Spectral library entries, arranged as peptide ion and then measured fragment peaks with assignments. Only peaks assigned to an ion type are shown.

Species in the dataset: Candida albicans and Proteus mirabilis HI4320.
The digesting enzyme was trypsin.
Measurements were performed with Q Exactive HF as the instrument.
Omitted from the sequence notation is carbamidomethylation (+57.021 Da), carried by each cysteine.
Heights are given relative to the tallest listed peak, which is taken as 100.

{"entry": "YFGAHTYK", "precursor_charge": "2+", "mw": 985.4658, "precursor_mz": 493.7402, "mz": [120.081, 129.103, 130.087, 136.076, 147.113, 177.102, 205.098, 209.104, 221.104, 239.114, 266.125, 283.144, 310.177, 367.172, 411.223, 413.193, 530.266, 548.281, 658.329, 659.314, 676.343, 823.407], "intensity": [41, 22, 14, 100, 17, 3, 4, 2, 2, 7, 9, 21, 3, 10, 5, 2, 4, 4, 3, 2, 13, 5], "ion": ["imm F", "y1-H2O", "y1-NH3", "imm Y", "y1", "internal FG-CO", "internal FG", "internal AH", "internal HT-H2O", "internal HT", "internal GAH", "a2", "y2", "internal GAHT", "y3", "internal FGAH", "y4-H2O", "y4", "y6-H2O", "y6-NH3", "y6", "y7"]}
Conf.: 0.99

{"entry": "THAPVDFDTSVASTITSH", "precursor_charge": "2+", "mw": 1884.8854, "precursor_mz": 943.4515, "mz": [120.081, 141.102, 156.077, 169.098, 169.134, 187.144, 197.129, 209.104, 211.119, 215.138, 221.104, 225.098, 239.114, 243.109, 292.139, 310.151, 312.156, 326.149, 344.157, 383.194, 457.239, 558.284, 574.253, 621.295, 627.307, 645.316, 716.356, 902.455, 1003.498, 1576.745], "intensity": [4, 5, 45, 3, 9, 3, 4, 3, 6, 6, 5, 9, 100, 17, 11, 64, 13, 3, 16, 5, 6, 4, 7, 6, 3, 8, 10, 3, 3, 4], "ion": ["imm F", "internal AP-CO", "y1", "internal AP", "internal PV-CO", "internal TI-CO", "internal PV", "internal HA", "a2", "internal TI", "b2-H2O", "y2-H2O", "b2", "y2", "b3-H2O", "b3", "internal PVD", "y3-H2O", "y3", "internal APVD", "y4", "y5", "internal PVDFD", "b6", "y6-H2O", "y6", "y7", "y9", "y10", "y15"]}
Conf.: 0.99

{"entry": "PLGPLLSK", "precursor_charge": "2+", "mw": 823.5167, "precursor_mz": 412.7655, "mz": [129.102, 130.087, 147.113, 183.149, 211.144, 216.134, 234.145, 240.171, 250.155, 268.166, 324.228, 347.228, 381.250, 478.302, 557.365, 614.390, 727.471], "intensity": [33, 22, 25, 100, 27, 8, 31, 13, 6, 57, 5, 24, 15, 8, 7, 30, 17], "ion": ["y1-H2O", "y1-NH3", "y1", "a2", "b2", "y2-H2O", "y2", "a3", "b3-H2O", "b3", "internal PLL", "y3", "internal LGPL", "b5", "y5", "y6", "y7"]}
Conf.: 0.99

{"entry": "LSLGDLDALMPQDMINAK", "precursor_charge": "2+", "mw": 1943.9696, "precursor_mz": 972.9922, "mz": [129.102, 147.113, 173.129, 183.113, 201.123, 218.150, 286.140, 296.197, 300.156, 315.167, 332.193, 341.146, 373.173, 401.164, 413.239, 445.275, 468.244, 472.188, 486.256, 576.319, 691.341, 699.310, 899.428, 916.457, 1047.500, 1160.575], "intensity": [11, 12, 32, 17, 43, 13, 44, 15, 27, 13, 33, 58, 19, 11, 15, 23, 22, 54, 14, 25, 16, 11, 15, 100, 31, 11], "ion": ["y1-H2O", "y1", "a2", "b2-H2O", "b2", "y2", "internal LGD", "b3-H2O", "internal LDA", "y3-NH3", "y3", "internal PQD", "internal SLGD", "internal GDLD", "internal LDAL", "y4", "b5-H2O", "internal MPQD", "b5", "y5", "y6", "internal PQDMIN", "y8-NH3", "y8", "y9", "y10"]}
Conf.: 0.99